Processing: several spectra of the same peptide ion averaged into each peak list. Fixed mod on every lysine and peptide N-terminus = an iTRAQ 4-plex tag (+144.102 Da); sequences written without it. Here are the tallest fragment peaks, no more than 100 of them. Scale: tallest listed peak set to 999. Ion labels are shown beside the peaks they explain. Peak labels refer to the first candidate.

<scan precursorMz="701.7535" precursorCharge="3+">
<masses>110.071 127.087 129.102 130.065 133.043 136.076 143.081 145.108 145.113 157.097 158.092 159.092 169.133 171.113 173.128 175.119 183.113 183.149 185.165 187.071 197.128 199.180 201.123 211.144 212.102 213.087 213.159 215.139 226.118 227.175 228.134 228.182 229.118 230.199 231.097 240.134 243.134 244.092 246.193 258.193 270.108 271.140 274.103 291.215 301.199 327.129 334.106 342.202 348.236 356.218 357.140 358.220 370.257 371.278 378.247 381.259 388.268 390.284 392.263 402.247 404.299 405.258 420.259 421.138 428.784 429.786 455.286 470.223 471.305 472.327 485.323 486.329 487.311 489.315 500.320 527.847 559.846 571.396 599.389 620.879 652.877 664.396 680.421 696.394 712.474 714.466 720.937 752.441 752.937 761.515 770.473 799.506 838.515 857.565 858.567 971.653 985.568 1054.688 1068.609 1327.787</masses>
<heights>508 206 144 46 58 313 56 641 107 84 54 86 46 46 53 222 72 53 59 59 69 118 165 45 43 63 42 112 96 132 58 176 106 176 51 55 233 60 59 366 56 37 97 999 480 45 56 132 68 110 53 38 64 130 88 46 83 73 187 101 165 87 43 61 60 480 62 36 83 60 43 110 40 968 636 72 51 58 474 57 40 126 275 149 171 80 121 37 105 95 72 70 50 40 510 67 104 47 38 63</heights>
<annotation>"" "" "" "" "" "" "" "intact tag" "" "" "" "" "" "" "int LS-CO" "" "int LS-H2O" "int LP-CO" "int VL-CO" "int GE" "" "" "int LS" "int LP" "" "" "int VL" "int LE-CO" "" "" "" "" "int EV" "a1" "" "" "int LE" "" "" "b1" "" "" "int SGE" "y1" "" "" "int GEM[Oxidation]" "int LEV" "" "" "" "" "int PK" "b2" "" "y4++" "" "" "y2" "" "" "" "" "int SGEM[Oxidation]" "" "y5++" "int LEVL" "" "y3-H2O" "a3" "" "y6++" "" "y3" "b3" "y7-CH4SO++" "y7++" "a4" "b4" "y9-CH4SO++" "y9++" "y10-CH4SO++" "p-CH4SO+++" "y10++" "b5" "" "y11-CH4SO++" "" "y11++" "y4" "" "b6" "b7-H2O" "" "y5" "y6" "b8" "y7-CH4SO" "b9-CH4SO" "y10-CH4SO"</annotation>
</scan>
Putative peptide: LLEVLSGEM[Oxidation]LPKPTK
Match confidence: 0.99
Chemical formula: C87[13C]9H167N20[15N]3O26S | Calculated mass: 2102.2386 Da

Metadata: Taxon: Plasmodium falciparum. How were the ions fragmented? By HCD.